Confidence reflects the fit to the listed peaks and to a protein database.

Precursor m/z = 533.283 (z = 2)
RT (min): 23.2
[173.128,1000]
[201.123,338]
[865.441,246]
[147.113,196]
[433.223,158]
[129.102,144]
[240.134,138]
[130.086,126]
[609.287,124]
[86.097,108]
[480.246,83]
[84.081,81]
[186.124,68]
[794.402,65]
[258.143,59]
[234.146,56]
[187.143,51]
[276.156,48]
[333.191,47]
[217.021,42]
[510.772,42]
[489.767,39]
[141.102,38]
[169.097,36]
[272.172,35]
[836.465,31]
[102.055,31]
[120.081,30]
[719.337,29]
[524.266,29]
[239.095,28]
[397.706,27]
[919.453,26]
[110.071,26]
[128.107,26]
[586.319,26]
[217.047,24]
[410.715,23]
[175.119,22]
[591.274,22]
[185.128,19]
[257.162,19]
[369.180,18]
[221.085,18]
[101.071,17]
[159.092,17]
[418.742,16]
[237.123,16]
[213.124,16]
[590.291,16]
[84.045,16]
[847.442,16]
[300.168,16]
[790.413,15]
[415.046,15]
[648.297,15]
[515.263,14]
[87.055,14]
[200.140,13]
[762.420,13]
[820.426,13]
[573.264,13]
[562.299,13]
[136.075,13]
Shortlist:
  KEKQEFEK (45%)
Precursor neutral mass: 1064.551 Da
Peak labels: imm(E-H2O) at 84.045, imm(K-NH3) at 84.081, imm(Q) at 101.071, imm(E) at 102.055, imm(F) at 120.081, y1-H2O+ at 129.102, y1-NH3+ at 130.086, y1+ at 147.113, b2-H2O+ at 240.134, b2+ at 258.143, y2+ at 276.156, a6+ at 762.420, b6+ at 790.413, b7+ at 919.453

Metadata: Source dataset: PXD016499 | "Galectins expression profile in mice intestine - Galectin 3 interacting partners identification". The material is from Mus musculus. Sample conditions: strain: C57BL/6; material: jejunum enterocytes. Digestion enzyme: trypsin. Fragmentation by HCD.